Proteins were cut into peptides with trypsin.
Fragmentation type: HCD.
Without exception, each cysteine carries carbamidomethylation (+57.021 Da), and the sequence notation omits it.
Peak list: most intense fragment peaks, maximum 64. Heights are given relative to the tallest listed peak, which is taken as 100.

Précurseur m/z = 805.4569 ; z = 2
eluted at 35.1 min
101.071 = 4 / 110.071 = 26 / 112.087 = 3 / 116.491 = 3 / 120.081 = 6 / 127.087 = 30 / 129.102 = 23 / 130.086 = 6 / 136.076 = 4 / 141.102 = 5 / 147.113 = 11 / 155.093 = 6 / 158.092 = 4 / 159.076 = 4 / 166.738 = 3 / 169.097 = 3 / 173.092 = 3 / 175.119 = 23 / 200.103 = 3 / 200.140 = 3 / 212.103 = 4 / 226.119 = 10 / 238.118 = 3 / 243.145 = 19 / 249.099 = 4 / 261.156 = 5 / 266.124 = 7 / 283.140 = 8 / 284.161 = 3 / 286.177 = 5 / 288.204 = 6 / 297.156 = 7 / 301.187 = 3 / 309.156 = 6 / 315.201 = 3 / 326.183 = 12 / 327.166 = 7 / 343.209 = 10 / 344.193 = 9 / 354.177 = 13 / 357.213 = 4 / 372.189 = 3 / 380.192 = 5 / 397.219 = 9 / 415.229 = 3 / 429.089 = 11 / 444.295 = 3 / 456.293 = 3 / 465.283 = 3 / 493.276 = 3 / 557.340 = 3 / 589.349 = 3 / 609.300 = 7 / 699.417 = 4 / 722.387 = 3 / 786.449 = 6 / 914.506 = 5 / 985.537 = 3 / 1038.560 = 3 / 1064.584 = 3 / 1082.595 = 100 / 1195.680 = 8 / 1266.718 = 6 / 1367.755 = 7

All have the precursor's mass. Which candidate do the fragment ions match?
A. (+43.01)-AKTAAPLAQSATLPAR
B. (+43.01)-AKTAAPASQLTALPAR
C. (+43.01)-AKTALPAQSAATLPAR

Option: C; peptide: (+43.01)-AKTALPAQSAATLPAR.

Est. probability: 99%
Fragment assignments:
y11: 1082.60
y1: 175.12
b2: 243.15
b3-H2O: 326.18
b2-NH3: 226.12
y3: 343.21
b3: 344.19
b4-H2O: 397.22
y12: 1195.68
y14: 1367.76
b3-NH3: 327.17
int. PAQ: 297.16
y13: 1266.72
y8: 786.45
int. PA-CO: 141.10
int. TAL: 286.18
y9: 914.51
immonium Q: 101.07
y7: 699.42
y1-NH3: 158.09
int. SA: 159.08
int. AATL: 357.21
y10: 985.54
b4: 415.23
int. AQ: 200.10
int. KTA: 301.19
y4: 456.29
y11-H2O: 1064.58
immonium R-NH3: 112.09
int. TA: 173.09
y5: 557.34
int. PA: 169.10
y10²⁺: 493.28